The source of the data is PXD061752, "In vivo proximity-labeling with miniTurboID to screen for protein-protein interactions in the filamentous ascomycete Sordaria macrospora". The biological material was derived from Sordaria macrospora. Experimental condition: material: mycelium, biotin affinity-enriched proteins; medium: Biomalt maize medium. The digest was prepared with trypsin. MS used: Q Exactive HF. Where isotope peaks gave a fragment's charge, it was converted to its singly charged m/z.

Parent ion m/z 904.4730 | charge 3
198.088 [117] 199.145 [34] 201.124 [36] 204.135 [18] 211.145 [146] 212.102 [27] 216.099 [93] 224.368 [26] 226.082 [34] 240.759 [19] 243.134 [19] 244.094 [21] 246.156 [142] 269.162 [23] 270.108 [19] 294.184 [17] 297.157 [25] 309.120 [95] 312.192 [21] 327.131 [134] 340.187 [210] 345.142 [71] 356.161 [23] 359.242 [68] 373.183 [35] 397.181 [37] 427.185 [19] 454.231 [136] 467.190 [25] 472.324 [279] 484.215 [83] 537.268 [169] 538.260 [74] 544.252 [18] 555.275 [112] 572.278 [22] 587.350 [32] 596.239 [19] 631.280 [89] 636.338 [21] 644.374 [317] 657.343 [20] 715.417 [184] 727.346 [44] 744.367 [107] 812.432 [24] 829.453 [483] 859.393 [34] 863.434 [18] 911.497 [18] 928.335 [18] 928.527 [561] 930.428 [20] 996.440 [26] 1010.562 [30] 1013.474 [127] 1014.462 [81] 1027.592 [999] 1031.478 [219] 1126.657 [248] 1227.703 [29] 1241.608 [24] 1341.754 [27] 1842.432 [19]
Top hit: SPNGQFIDATPIENTVVVNAGDLLAR
Certainty: firm, 99%
PTMs: none; Explained intensity: 89%; Bonds covered: 20 of 25; Source protein: Fe2OG dioxygenase domain-containing protein (SMACR_02180, A0A8S8ZYS7); Position in protein: 235-260; Species: Sordaria macrospora; Measured neutral mass: 2710.397 Da
Peak assignments:
198.088	int. NT-H2O
199.145	int. VV
201.124	int. TV
211.145	int. PI
212.102	int. PN
216.099	int. NT
226.082	int. EN-H2O
243.134	int. IE
244.094	int. EN
246.156	y2
294.184	y5²⁺
312.192	int. TPI
327.131	int. ENT-H2O
340.187	int. PIE
345.142	int. ENT
356.161	b4
359.242	y3
397.181	int. PNGQ
454.231	int. PIEN
467.190	b5-NH3
472.324	y4
484.215	b5
544.252	int. PNGQF
555.275	int. PIENT
587.350	y5
631.280	b6
644.374	y6
715.417	y7
727.346	b7-NH3
744.367	b7
812.432	y8-NH3
829.453	y8
859.393	b8
911.497	y9-NH3
928.527	y9
930.428	b9
1010.562	y10-NH3
1013.474	b10-H2O
1014.462	b10-NH3
1027.592	y10
1031.478	b10
1126.657	y11
1227.703	y12
1241.608	b12
1341.754	y13